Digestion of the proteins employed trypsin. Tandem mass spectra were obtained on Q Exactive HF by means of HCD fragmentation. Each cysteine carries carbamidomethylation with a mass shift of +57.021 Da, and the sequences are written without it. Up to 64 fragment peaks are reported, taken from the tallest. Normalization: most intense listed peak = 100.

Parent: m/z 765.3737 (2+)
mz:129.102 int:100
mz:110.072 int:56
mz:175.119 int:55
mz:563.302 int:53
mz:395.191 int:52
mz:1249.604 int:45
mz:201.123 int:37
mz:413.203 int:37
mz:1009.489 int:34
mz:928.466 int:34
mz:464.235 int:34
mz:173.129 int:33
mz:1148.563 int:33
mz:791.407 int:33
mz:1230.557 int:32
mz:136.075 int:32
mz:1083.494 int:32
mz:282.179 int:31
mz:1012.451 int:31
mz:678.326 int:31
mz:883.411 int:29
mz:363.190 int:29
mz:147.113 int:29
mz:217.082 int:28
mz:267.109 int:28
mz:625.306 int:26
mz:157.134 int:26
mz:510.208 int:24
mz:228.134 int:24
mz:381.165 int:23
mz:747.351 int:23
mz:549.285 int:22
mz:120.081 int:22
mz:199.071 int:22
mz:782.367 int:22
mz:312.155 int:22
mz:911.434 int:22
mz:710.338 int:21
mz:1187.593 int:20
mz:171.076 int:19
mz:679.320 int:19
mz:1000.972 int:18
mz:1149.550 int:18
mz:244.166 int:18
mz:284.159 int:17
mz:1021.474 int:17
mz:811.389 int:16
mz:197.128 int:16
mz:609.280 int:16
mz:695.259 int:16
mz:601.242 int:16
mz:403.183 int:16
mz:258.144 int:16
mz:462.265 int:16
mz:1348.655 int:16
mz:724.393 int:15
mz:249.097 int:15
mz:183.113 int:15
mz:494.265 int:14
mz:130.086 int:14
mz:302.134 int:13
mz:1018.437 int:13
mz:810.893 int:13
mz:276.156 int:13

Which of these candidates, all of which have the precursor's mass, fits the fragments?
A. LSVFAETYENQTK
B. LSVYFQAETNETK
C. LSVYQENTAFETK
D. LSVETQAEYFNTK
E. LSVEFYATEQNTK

Answer: A

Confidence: probable
Fragment matches: y_1 +K (147.11); y_6 (782.37); y_7 +T (883.41); y_8 +E (1012.45); y_9 +A (1083.49); y_10 +F (1230.56); b_2 +LS (201.12); b_8 (911.43); y_1-H2O (129.10); y_1-NH3 (130.09); b_2-H2O (183.11); b_3-H2O (282.18); a_2 (173.13); int. AET (302.13); Imm-F (120.08); Imm-Y (136.08)